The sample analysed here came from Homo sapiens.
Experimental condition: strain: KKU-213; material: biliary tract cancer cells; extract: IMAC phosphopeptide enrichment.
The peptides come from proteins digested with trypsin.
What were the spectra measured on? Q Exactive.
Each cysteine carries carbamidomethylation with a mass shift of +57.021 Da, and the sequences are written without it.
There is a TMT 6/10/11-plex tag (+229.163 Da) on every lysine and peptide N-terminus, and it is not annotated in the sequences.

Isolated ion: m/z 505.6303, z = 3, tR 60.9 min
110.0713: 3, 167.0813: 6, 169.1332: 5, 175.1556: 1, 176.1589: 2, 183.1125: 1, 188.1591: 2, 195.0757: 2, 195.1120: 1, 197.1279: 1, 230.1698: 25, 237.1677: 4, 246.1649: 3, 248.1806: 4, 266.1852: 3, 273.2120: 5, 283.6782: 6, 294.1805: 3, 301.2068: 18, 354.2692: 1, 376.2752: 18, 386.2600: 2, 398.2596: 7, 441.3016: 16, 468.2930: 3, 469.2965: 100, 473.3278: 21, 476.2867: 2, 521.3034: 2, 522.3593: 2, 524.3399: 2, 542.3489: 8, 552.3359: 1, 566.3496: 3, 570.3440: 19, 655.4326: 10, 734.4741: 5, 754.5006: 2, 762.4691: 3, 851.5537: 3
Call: APAPPVLS(+79.97)PK (high, 99%)
PTMs: phosphorylation on S8 | Theoretical neutral mass: 1513.8675 Da | Precursor mass error: +1.0 ppm | From protein: EH domain-binding protein 1 (EHBP1, Q8NDI1)
Peak annotations: y1 (376.2752), y2 (473.3278), y2++ (237.1677), b1 (301.2068), b2 (398.2596), b3 (469.2965), b4 (566.3496), b6 (762.4691), y3-H3PO4 (542.3489), y4-H3PO4 (655.4326), y5-H3PO4 (754.5006), y6-H3PO4 (851.5537), a1 (273.2120), a3 (441.3016), a6 (734.4741), int PV-CO (169.1332), int PP (195.1120), int PV (197.1279), int PPV (294.1805), whole tag (230.1698)